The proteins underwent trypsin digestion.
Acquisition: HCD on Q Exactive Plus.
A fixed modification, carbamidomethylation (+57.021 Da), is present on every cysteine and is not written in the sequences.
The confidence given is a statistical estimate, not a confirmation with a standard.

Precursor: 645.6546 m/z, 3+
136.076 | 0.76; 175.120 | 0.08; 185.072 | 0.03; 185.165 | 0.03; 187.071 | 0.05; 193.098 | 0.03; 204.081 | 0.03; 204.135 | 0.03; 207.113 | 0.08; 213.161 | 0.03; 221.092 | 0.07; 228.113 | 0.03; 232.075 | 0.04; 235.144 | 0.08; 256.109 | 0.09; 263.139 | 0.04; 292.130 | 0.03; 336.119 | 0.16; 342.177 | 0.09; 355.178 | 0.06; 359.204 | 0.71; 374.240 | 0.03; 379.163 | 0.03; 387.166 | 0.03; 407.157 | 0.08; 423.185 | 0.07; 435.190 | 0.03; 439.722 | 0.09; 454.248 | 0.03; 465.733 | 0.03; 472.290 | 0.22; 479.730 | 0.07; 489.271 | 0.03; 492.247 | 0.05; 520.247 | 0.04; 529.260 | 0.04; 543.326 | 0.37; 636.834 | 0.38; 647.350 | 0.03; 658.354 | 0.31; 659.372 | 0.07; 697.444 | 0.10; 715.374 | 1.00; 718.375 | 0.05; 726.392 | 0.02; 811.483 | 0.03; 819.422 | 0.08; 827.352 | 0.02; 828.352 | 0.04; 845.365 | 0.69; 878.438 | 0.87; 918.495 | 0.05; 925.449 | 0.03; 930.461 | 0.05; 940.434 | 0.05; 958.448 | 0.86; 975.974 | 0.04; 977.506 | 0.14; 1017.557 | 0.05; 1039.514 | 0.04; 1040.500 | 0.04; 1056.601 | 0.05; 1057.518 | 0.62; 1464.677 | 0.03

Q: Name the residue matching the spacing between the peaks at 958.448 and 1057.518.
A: A difference of 99.070 is observed; it matches valine (V), residue mass 99.068.

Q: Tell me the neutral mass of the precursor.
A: 1933.942 Da = 3 × (m/z − 1.00728).

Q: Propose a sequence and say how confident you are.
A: KATNDEGEIVYGDAIPSR, confident, 99%

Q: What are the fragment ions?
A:
* 136.076 = immonium Y
* 175.120 = y1
* 185.165 = int IV-CO
* 187.071 = int EG
* 193.098 = int YG-CO
* 213.161 = int IV
* 221.092 = int YG
* 235.144 = int VY-CO
* 263.139 = int VY
* 336.119 = int YGD
* 342.177 = y3-NH3
* 359.204 = y3
* 407.157 = int YGDA
* 423.185 = b8^2+
* 435.190 = int VYGD
* 439.722 = y8^2+
* 472.290 = y4
* 479.730 = b9^2+
* 529.260 = b10^2+
* 543.326 = y5
* 658.354 = y6
* 715.374 = y7
* 827.352 = b8-H2O
* 845.365 = b8
* 878.438 = y8
* 940.434 = b9-H2O
* 958.448 = b9
* 977.506 = y9
* 1039.514 = b10-H2O
* 1040.500 = b10-NH3
* 1057.518 = b10